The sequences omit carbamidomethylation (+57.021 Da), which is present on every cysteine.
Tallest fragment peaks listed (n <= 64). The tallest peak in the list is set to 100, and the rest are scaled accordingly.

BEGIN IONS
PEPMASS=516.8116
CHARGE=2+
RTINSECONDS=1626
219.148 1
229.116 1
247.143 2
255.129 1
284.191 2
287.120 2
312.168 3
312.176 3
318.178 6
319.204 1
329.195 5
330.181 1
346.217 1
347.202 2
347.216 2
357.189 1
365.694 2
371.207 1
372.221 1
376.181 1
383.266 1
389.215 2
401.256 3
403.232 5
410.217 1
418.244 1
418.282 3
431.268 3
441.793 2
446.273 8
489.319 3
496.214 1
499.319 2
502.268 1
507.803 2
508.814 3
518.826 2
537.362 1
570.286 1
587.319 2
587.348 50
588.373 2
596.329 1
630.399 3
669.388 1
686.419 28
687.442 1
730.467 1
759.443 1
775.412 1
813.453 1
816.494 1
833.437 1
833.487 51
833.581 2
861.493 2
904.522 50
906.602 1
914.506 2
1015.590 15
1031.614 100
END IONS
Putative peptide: KAFVALVER [99%]
Molecular formula: C48H81N13O12 | Bond coverage: 5 of 8 | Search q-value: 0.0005 | Protein match: 4-hydroxy-tetrahydrodipicolinate synthase (dapA, Q9A900) | Location: 25-33 | Species: Caulobacter vibrioides | Neutral mass: 1031.609 Da | Specificity: one end was not made by the enzyme | Order not fixed by the main ion series: A5-L6, V7-R9
Annotation: internal FV-CO (219.148); internal VE (229.116); internal FV (247.143); internal AFV (318.178); b3-H2O (329.195); b3-NH3 (330.181); b3 (347.202); internal VALV (383.266); internal AFVA (389.215); y3 (403.232); a4 (418.282); b4 (446.273); precursor-H2O²⁺ (507.803); y5 (587.348); b6 (630.399); y6-NH3 (669.388); y6 (686.419); y7 (833.487); y8 (904.522)

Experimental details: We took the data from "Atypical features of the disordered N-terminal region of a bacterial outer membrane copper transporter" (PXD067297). Derived from Caulobacter vibrioides NA1000. Sample details: strain: NA1000; medium: PYE. Peptides were generated by digestion with trypsin. Acquisition was done on timsTOF Pro.